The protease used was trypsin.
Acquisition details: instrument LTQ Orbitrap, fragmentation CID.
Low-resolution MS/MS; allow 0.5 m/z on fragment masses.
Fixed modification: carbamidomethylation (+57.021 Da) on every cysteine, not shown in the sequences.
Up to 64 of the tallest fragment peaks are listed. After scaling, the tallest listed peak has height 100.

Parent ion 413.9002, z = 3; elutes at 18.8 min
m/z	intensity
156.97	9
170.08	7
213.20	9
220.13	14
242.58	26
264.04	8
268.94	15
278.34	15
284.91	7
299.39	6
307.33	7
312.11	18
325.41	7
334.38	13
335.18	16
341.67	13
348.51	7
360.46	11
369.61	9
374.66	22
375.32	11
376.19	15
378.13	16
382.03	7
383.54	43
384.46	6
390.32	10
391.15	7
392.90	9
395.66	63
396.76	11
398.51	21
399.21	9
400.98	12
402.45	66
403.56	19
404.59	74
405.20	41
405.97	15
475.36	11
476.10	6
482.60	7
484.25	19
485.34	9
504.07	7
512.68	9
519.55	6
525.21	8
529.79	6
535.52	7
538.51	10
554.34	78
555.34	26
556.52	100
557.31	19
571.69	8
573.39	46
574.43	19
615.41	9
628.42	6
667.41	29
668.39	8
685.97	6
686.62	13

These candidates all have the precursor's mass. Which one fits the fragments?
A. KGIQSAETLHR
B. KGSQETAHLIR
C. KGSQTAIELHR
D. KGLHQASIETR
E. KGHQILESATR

The answer is KGSQTAIELHR, option C. Ion matches (b and y): 6 for A, 5 for B, 12 for C, 5 for D and 4 for E.

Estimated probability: 99%
What each peak is: y2+ at 312.11 | y5++ at 334.38 | y8++ or b5-H2O+ at 484.25 | y4+ at 554.34 | y4+ iso1 at 555.34 | y10++ at 556.52 | b6+ at 573.39 | b6+ iso1 at 574.43 | y5+ at 667.41